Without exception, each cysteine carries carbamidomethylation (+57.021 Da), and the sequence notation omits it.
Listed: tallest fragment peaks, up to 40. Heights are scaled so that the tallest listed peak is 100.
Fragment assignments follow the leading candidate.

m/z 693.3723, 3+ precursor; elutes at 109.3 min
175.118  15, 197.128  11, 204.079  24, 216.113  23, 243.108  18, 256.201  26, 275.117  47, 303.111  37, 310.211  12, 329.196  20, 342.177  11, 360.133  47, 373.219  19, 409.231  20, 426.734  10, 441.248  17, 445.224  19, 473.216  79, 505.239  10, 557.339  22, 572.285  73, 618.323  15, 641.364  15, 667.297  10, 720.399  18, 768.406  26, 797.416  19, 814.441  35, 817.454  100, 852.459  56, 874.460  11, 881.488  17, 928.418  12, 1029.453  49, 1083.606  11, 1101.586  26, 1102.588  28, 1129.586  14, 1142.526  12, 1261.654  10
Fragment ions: 175.118 -> y1 +R, 373.219 -> y3 +PT, 557.339 -> y5 +AI, 720.399 -> y6 +Y, 817.454 -> y7 +P, 409.231 -> y7++, 1129.586 -> y10 +PSQ, 197.128 -> b2 +VP, 310.211 -> b3 +L, 641.364 -> b6 +SPF, 852.459 -> b9 +PGG, 1261.654 -> b13
Top hit: VPLSPFPGGPPSQPYAIPTR
Confidence: firm, 99%
Modified residues: none; Molecular formula: C98H148N24O26; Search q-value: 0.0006; Source protein: Regulator of nonsense transcripts 1 homolog (UPF1, Q9FJR0); Location: 1002-1021; Taxon: Arabidopsis thaliana; Order taken from the database: V1-P2, S4-F6, P7-G9, P11-Q13, A16-I17, P18-T19

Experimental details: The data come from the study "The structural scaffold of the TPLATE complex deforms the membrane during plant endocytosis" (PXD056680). The sample was prepared from Arabidopsis thaliana. The proteins had been digested by trypsin.